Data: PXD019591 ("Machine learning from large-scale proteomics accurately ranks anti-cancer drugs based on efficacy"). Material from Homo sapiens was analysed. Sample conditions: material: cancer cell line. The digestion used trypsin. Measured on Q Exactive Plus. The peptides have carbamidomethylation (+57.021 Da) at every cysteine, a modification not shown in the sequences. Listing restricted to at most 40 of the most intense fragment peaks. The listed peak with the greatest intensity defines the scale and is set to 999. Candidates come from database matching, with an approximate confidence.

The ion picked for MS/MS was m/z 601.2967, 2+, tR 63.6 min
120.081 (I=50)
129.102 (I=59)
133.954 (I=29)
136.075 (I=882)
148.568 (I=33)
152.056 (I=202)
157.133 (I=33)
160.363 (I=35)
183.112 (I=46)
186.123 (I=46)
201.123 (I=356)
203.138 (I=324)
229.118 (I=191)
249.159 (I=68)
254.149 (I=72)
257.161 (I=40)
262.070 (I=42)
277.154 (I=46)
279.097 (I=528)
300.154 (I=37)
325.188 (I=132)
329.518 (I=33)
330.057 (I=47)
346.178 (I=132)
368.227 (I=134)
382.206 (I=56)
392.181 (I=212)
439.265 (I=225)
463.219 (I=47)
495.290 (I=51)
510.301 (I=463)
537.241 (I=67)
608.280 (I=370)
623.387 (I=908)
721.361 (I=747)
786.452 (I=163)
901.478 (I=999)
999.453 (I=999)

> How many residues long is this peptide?
The peptide has 11 residues.

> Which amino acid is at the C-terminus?
Alanine (A).

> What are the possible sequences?
KGS[Phospho]LAALYDLA
Posterior probability: 0.99

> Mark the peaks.
136.075 -> Imm-Y; 186.123 -> b2; 201.123 -> internal-DL-CO; 203.138 -> y2; 229.118 -> internal-DL; 249.159 -> internal-LY-CO; 277.154 -> internal-LY; 279.097 -> internal-YD; 300.154 -> y3-H2O; 368.227 -> b4-H3PO4; 392.181 -> internal-LYD; 439.265 -> b5-H3PO4; 463.219 -> y4-H2O; 510.301 -> b6-H3PO4; 537.241 -> b5; 608.280 -> b6; 623.387 -> b7-H3PO4; 721.361 -> b7; 786.452 -> b8-H3PO4; 901.478 -> b9-H3PO4; 999.453 -> b9

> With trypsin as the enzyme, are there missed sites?
Cleavage was missed after K1, for a total of 1.

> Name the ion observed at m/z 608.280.
Peak at m/z 608.280, assigned b6: the first 6 residues (KGSLAA), charge 1+.